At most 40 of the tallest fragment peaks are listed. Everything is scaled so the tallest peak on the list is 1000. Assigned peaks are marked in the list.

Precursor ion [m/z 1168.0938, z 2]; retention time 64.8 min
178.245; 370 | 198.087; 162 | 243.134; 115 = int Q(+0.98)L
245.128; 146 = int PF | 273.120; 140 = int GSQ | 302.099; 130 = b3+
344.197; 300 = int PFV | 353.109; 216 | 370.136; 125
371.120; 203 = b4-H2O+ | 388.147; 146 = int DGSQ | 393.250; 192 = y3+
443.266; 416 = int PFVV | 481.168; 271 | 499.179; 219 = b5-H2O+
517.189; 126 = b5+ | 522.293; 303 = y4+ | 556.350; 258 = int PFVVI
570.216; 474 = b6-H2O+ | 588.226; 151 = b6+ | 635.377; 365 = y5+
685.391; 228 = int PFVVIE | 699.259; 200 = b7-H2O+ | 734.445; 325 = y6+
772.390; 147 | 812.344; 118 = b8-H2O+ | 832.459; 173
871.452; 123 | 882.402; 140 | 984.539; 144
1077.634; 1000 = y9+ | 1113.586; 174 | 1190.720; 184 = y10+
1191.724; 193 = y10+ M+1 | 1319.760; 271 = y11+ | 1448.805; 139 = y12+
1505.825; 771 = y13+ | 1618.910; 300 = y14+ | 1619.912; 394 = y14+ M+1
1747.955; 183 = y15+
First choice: EDGSQAQ(+0.98)LGEELPFVVIEFVK
Estimated confidence: 90%
Other possibilities: EDGSQAQLGEELPFVVIEFVK with an M+1 precursor (confidence 10%)
Modifications: deamidation on Q7; Elemental formula: C106H163N23O36; Explained intensity: 80%; Backbone bonds with an ion: 13 of 20; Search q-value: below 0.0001; Order not fixed by the main ion series: E1-G3, S4-Q5, P13-V15, F19-K21

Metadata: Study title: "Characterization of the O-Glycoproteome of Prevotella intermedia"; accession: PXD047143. Sample source (organism): Prevotella intermedia ATCC 25611 = DSM 20706. Sample conditions: strain: ATCC 25611. Protease used: trypsin. Fragmentation by HCD; spectra measured on Orbitrap Fusion Lumos.